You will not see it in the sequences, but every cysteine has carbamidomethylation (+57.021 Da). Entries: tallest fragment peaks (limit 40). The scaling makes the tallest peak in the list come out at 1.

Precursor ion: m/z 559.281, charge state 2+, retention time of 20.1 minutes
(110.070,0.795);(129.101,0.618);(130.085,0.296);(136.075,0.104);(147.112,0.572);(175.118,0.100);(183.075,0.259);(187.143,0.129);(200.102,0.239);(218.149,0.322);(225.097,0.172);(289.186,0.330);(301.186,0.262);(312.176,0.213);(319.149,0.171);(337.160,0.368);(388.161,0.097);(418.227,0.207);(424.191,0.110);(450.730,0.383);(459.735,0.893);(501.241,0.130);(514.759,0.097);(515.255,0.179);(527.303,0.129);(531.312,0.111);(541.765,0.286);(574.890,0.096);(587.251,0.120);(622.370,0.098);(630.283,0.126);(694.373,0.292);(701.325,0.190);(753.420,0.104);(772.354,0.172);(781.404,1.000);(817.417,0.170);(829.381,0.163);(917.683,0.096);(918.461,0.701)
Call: AQHSYIEAAK [firm]
PTMs: none
Chemical formula: C49H76N14O16
Calculated monoisotopic mass: 1116.5564 Da
Protein match: Heat shock protein Hsp90 (Fjoh_0260, A5FND0)
Residues: 442-451
Precursor neutral mass: 1116.547 Da
Residues whose order the peaks leave open: A1-Q2
Peak annotations:
147.112 → y1
218.149 → y2
289.186 → y3
418.227 → y4
531.312 → y5
694.373 → y6
781.404 → y7
918.461 → y8
459.735 → y8^2
200.102 → b2
337.160 → b3
424.191 → b4
587.251 → b5
829.381 → b7
129.101 → y1-H2O
130.085 → y1-NH3
450.730 → y8-H2O^2
514.759 → y9-H2O^2
515.255 → y9-NH3^2
183.075 → b2-NH3
319.149 → b3-H2O
225.097 → internal-HS
388.161 → internal-HSY
501.241 → internal-HSYI
110.070 → H immonium
136.075 → Y immonium

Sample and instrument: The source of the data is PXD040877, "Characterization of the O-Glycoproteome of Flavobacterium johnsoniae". Origin (species): Flavobacterium johnsoniae UW101. Recorded for this sample: strain: UW101; material: soluble fraction; extract: SDS-PAGE gel bands, trypsin digest. Digested with trypsin. Instrument used: Orbitrap Fusion Lumos.